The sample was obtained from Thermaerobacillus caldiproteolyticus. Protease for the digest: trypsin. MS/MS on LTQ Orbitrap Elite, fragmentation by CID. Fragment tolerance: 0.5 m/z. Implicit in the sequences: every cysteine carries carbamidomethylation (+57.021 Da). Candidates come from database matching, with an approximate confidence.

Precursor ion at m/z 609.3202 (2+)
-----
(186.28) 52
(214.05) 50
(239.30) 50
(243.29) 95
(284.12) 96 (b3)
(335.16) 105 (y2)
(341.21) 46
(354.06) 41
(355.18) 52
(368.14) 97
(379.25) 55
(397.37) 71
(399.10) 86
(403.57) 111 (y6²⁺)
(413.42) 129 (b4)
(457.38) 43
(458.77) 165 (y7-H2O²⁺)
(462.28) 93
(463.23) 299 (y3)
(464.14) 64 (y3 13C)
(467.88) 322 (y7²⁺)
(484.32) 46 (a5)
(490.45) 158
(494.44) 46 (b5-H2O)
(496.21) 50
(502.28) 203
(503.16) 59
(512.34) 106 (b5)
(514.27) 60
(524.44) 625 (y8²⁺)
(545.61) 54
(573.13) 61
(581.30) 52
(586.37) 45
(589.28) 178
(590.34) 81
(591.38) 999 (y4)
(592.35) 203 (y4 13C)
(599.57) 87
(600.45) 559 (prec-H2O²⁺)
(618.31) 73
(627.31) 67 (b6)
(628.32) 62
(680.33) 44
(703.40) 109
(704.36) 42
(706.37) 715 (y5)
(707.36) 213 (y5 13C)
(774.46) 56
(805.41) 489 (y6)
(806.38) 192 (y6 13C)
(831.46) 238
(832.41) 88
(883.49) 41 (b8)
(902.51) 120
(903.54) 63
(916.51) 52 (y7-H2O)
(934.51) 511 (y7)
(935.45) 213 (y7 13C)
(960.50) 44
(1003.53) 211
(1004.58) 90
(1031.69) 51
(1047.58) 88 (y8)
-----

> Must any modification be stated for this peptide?
No.

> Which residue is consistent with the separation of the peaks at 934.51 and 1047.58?
The gap equals 113.07 and corresponds to leucine or isoleucine (L/I), which has a residue mass of 113.08.

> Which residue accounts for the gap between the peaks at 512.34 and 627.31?
Observed difference: 114.97. Matching residue: aspartate (D). Residue mass: 115.03.

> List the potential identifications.
GLIEVDKQCR
Probability correct: 0.99

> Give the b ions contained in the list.
b3, b4, b5, b6 and b8.

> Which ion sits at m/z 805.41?
At m/z 805.41: y6, corresponding to the last 6 residues (VDKQCR), charge 1+.

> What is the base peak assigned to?
m/z 591.38 is y4: the last 4 residues (KQCR), charge 1+.

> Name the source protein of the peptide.
Dihydrolipoyl dehydrogenase (HNR31_000918, A0A7W0BXL3), residues 294 to 303.